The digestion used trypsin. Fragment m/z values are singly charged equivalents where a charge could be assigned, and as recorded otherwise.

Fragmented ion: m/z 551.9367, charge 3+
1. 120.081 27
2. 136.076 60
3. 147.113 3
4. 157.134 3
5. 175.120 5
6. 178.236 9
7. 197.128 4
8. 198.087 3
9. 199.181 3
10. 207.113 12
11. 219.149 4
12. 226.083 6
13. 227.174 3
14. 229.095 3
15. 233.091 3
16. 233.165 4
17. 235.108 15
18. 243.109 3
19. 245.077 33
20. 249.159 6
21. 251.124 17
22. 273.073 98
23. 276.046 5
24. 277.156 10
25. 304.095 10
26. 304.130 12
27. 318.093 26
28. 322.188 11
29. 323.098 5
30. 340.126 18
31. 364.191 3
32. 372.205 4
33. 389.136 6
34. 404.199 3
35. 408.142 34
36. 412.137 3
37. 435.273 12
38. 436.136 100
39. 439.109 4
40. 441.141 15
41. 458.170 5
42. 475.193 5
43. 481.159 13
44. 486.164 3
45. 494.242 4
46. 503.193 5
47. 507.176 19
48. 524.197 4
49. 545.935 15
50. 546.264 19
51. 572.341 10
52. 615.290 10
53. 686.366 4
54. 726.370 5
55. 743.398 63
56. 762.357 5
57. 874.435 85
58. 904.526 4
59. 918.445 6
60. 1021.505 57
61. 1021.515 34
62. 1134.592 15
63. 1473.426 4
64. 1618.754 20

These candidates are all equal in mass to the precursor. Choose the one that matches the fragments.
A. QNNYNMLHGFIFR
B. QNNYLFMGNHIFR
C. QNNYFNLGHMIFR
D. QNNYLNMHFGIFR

QNNYLFMGNHIFR, choice B. Matched b and y ion counts: 5 for A, 9 for B, 5 for C and 6 for D.

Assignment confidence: firm
Peak labels: 120.081 -> imm. F, 136.076 -> imm. Y, 175.120 -> y1, 226.083 -> b2-NH3, 229.095 -> NN internal, 243.109 -> b2, 249.159 -> YL-CO internal, 277.156 -> YL internal, 322.188 -> y2, 340.126 -> b3-NH3, 372.205 -> y6²⁺, 435.273 -> y3, 503.193 -> b4-NH3, 545.935 -> p-H2O³⁺, 546.264 -> p-NH3³⁺, 615.290 -> b5-H2O, 726.370 -> y6-NH3, 743.398 -> y6, 762.357 -> b6-H2O, 874.435 -> y7, 1021.505 -> y8, 1134.592 -> y9